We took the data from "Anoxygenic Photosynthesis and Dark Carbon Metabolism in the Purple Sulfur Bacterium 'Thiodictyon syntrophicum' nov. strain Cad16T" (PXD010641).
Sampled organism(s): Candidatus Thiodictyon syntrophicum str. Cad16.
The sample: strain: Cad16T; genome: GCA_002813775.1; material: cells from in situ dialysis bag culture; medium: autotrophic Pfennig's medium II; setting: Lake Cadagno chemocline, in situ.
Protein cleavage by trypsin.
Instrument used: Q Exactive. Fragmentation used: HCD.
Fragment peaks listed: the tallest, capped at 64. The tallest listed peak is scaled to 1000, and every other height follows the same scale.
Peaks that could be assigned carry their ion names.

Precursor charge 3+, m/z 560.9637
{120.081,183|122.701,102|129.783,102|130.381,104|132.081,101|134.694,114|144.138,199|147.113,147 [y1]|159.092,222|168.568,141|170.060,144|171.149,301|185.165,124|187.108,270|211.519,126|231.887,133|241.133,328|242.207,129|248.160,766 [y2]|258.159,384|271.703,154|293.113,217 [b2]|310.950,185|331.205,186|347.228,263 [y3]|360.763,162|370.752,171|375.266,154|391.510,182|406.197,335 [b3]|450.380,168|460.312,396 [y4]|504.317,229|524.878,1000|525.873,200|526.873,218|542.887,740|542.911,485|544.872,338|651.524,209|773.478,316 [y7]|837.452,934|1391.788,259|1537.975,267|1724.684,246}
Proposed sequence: EYLIEMEDVVIVTK
Estimated confidence: 0.99
Mods: none
Matched intensity: 20%
Protein match: DUF1269 domain-containing protein (THSYN_08145, A0A2K8U5S1)
Position in protein: 28-41
Organism: Candidatus Thiodictyon
Precursor neutral mass: 1679.869 Da
Order taken from the database: E1-Y2, I4-E7, D8-V10